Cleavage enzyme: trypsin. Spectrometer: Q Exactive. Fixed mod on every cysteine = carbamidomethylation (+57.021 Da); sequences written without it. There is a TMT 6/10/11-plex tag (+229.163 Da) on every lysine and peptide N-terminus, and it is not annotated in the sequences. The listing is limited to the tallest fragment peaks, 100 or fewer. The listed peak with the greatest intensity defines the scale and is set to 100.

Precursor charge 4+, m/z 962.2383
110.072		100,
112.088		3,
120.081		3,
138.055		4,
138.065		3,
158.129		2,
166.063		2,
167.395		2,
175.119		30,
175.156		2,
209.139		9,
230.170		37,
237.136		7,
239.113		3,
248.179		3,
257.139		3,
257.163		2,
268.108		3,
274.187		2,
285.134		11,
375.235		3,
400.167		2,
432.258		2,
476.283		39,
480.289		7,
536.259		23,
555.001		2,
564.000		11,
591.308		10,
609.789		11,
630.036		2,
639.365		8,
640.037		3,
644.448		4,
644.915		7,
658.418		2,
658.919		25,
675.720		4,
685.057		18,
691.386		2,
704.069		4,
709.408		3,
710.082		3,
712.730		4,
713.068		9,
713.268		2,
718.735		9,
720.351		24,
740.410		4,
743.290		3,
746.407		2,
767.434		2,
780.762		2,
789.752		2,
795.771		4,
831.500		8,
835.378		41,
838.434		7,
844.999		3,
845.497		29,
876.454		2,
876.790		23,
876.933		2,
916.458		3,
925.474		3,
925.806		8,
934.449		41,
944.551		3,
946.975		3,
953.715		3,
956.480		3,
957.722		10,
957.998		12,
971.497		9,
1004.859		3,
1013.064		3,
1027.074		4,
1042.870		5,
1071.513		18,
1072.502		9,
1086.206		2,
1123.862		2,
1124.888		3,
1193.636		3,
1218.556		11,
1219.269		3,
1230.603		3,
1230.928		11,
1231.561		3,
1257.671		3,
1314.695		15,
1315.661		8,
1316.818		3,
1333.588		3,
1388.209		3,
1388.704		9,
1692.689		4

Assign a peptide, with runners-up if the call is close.
GKWEKPFEPEHTTEEDFHVDEDTTVR [very strong]

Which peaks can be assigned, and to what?
mz,ion
110.072,imm H
934.449,y8
835.378,y7
476.283,y4
230.170,intact tag
175.119,y1
845.497,b8++
658.919,b5++
720.351,y6
536.259,y9++
876.790,b16+++
685.057,b11+++
1071.513,y9
1314.695,b16++
1218.556,y10
285.134,int. FH
609.789,y10++
564.000,b8+++
957.722,parent-H2O++++
591.308,y5
718.735,b12+++
1388.704,b17++ iso1
209.139,int. HV-CO
971.497,b18+++
639.365,b10+++
925.806,b17+++
237.136,int. HV
480.289,b4++
838.434,b15+++
1042.870,b20+++
1027.074,b11++
644.448,b2
1388.209,b17++
120.081,imm F
1333.588,y11
257.139,int. FH-CO
375.235,y3
112.088,imm R-NH3
239.113,int. HT
1316.818,b5
257.163,y2-NH3
274.187,y2

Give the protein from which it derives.
Serpin domain-containing protein (SERPINA4, A0ABI7Y024), residues 283 to 308.

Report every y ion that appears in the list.
y1, y2, y3, y4, y5, y6, y7, y8, y9, y10 and y11.

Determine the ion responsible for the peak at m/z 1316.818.
That's b5 at m/z 1316.818, in other words the first 5 residues (GKWEK), charge 1+.

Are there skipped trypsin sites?
Missed after K2; count 1.